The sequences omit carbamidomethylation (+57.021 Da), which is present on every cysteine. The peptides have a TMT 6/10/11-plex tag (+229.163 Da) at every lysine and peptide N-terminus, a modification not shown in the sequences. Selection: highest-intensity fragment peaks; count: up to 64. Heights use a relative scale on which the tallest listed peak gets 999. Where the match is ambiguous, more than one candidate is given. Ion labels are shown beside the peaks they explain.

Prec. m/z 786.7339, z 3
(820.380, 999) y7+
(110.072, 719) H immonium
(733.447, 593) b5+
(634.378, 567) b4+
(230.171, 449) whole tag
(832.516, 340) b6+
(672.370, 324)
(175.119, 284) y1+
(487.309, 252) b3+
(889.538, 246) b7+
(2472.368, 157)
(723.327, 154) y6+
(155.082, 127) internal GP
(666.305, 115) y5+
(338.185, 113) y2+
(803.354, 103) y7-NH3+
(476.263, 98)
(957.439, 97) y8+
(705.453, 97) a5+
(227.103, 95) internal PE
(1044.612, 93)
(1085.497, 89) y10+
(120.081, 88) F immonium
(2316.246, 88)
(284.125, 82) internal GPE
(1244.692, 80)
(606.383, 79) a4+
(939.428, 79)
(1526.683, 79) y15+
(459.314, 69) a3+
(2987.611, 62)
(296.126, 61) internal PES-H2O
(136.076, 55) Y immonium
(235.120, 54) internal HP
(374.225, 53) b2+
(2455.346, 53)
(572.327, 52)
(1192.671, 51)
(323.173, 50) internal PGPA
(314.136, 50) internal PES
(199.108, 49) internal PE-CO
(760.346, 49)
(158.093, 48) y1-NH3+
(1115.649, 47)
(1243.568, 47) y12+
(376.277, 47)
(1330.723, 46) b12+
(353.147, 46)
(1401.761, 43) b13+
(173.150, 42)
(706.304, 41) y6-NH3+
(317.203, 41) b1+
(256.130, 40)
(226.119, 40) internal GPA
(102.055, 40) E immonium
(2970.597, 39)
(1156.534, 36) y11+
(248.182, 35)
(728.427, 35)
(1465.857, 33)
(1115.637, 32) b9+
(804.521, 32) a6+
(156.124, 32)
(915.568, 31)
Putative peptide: SGLFVVGPESAGAHPGPACYR
Estimated confidence: almost certain, 99%
Chemical formula: C102[13C]4H161N28[15N]O30S
Mass error: +0.4 ppm
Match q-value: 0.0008
Source protein: 5-oxoprolinase (OPLAH, O14841)
Protein's organism: Homo sapiens
Order not shown by the fragments: P8-E9, P17-C19

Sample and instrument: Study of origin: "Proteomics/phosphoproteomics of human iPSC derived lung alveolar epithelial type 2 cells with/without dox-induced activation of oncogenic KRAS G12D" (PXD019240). This one is from Homo sapiens. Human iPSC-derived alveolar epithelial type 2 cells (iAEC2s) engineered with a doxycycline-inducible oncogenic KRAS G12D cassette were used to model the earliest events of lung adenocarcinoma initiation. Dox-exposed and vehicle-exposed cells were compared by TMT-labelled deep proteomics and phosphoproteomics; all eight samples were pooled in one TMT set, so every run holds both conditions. Sample details: strain: iPSC line with NKX2-1 GFP and SFTPC tdTomato reporters; material: iPSC-derived alveolar epithelial type 2 cells; genotype: doxycycline-inducible KRAS G12D in AAVS1; extract: whole proteome; tmt mix: doxycycline vs vehicle. Enzyme used for proteolysis: trypsin. MS/MS acquired on Q Exactive HF-X. Charge deconvolution was applied to those fragments whose charge was readable.